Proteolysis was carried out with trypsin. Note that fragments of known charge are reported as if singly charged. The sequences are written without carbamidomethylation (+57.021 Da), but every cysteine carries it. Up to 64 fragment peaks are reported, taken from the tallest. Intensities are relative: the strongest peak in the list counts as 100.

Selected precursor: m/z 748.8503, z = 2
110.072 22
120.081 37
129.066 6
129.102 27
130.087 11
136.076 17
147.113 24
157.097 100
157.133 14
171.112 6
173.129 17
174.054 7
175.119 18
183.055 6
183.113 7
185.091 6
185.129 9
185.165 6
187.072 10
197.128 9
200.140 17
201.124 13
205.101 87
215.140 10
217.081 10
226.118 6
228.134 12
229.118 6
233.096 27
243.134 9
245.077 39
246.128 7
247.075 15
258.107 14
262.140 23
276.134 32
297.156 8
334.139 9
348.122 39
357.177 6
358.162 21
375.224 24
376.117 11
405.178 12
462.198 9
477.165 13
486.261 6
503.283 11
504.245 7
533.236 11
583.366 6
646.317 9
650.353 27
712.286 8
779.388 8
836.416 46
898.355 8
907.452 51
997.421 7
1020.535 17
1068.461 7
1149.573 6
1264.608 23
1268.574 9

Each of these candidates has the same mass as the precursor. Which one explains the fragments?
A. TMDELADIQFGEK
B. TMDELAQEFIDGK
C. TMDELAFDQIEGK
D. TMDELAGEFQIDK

Option D.

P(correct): 99%
Ions assigned:
120.081: imm(F)
129.066: internal-AG
129.102: y1-H2O
130.087: y1-NH3
147.113: y1
157.133: internal-LA-CO
185.129: internal-LA
187.072: internal-GE
201.124: internal-ID-CO
205.101: a2
215.140: internal-EL-CO
217.081: internal-DE-CO
229.118: internal-ID
233.096: b2
243.134: internal-EL
245.077: internal-DE
247.075: internal-MD
258.107: internal-AGE
262.140: y2
276.134: internal-FQ
334.139: internal-GEF
348.122: b3
357.177: internal-QID
358.162: internal-DEL
375.224: y3
376.117: internal-MDE
405.178: internal-EFQ
462.198: internal-GEFQ
477.165: b4
486.261: y4-NH3
503.283: y4
504.245: internal-FQID
650.353: y5
779.388: y6
836.416: y7
907.452: y8
1020.535: y9
1149.573: y10
1264.608: y11